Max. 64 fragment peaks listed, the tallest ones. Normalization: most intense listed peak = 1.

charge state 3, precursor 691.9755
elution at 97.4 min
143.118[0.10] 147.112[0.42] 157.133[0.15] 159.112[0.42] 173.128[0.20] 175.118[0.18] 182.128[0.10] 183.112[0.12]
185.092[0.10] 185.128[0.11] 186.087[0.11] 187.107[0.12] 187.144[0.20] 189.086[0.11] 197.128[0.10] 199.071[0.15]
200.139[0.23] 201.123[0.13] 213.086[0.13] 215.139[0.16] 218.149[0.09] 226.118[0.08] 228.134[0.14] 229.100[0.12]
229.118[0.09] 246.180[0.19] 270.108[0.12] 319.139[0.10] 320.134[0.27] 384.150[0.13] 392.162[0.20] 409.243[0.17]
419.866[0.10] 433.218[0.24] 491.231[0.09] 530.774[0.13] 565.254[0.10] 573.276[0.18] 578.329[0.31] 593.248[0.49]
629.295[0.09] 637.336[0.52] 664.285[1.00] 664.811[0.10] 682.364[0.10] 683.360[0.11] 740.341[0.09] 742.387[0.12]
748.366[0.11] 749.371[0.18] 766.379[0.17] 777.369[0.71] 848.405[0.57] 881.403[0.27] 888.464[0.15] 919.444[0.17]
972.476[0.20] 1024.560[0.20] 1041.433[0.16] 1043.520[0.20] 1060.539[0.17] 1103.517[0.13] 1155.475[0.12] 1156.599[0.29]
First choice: [Gln->pyro-Glu]-QAHLC[Carbamidomethyl]ALAANC[Carbamidomethyl]DEPMYVK
Match confidence: 99%
Alternative assignments: none close
Mods: cyclisation to pyroglutamate on the N-terminus, carbamidomethylation on C5 and carbamidomethylation on C11; Error: -3.4 ppm; Intensity explained: 53%; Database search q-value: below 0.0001; Source protein: 40S ribosomal protein S12 (RPS12, A0A671VSQ1); Measured neutral mass: 2072.905 Da
Marked peaks: 147.112 -> y1 +K, 246.180 -> y2 +V, 409.243 -> y3 +Y, 637.336 -> y5 +PM, 766.379 -> y6 +E, 881.403 -> y7 +D, 1041.433 -> y8 +C[Carbamidomethyl], 1155.475 -> y9 +N, 320.134 -> b3 +[Gln->pyro-Glu]-QAH, 433.218 -> b4 +L, 593.248 -> b5 +C[Carbamidomethyl], 664.285 -> b6 +A, 777.369 -> b7 +L, 848.405 -> b8 +A, 919.444 -> b9 +A, 748.366 -> y6-H2O, 565.254 -> a5, 749.371 -> a7, 157.133 -> int AL-CO, 185.128 -> int AL, 186.087 -> int AN, 229.100 -> int PM, 392.162 -> int PMY, 491.231 -> int PMYV

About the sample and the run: Material from Sparus aurata was analysed. Sample details: material: skin mucus; treatment: hypoxia. The proteins had been digested by trypsin. Analysis was carried out on Q Exactive.